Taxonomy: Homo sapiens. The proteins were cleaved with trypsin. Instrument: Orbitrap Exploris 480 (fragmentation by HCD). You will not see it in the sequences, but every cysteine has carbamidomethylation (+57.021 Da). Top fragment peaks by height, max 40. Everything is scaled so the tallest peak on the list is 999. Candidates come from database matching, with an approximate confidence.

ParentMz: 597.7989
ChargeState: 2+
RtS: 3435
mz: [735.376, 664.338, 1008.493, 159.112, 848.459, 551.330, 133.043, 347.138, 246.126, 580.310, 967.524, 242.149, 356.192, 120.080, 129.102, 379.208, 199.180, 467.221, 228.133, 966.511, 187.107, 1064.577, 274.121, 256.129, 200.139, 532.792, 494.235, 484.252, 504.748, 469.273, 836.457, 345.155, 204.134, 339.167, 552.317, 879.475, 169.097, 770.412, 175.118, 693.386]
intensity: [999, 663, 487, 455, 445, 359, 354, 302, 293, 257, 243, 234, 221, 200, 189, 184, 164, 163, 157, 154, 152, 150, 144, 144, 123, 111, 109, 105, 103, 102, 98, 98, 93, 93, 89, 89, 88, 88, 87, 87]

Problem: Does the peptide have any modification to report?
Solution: No, none to report.

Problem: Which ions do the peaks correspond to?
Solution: 735.376 y7, 664.338 y6, 1008.493 y9, 159.112 a2, 848.459 y8, 133.043 imm(C(cam)), 347.138 b3, 246.126 internal-CL-CO, 242.149 internal-LAG, 120.080 imm(F), 379.208 y3, 187.107 b2, 274.121 internal-CL, 494.235 y4, 504.748 y9(2+), 345.155 internal-CLA, 169.097 b2-H2O, 175.118 y1

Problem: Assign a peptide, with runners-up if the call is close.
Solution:
- SVCLAGLDGFR (very high)

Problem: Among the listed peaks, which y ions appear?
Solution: y1, y3, y4, y6, y7, y8 and y9.

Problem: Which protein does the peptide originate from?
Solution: EMILIN-1 (EMILIN1, Q9Y6C2), residues 303 to 313.

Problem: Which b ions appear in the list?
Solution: b2 and b3.